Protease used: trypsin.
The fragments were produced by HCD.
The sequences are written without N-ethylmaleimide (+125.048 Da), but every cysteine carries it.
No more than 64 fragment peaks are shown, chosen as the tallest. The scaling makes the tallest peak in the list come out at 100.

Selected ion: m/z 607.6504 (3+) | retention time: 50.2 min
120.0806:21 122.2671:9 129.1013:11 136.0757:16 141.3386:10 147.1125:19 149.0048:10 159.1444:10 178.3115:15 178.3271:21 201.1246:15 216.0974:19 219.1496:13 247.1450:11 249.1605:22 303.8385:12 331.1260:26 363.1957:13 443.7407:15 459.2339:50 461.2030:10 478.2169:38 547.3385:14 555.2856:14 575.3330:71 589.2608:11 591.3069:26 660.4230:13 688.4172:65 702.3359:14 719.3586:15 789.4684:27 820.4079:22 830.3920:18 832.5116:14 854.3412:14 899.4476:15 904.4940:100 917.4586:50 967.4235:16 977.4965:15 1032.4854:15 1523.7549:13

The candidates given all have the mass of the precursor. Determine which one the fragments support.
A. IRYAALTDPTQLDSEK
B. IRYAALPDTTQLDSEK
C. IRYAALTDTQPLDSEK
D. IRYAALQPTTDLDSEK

Choose A, IRYAALTDPTQLDSEK. b and y ion matches: 12 for A, 7 for B, 10 for C and 5 for D.

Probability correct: 0.99
Peaks accounted for:
| m/z | ion |
|---|---|
| 129.10 | y1-H2O |
| 136.08 | imm(Y) |
| 147.11 | y1 |
| 443.74 | b8-H2O++ |
| 459.23 | y8++ |
| 478.22 | y4 |
| 547.34 | a5 |
| 575.33 | b5 |
| 591.31 | y5 |
| 660.42 | a6 |
| 688.42 | b6 |
| 702.34 | y6-NH3 |
| 719.36 | y6 |
| 789.47 | b7 |
| 820.41 | y7 |
| 899.45 | y8-H2O |
| 904.49 | b8 |
| 917.46 | y8 |
| 1032.49 | y9 |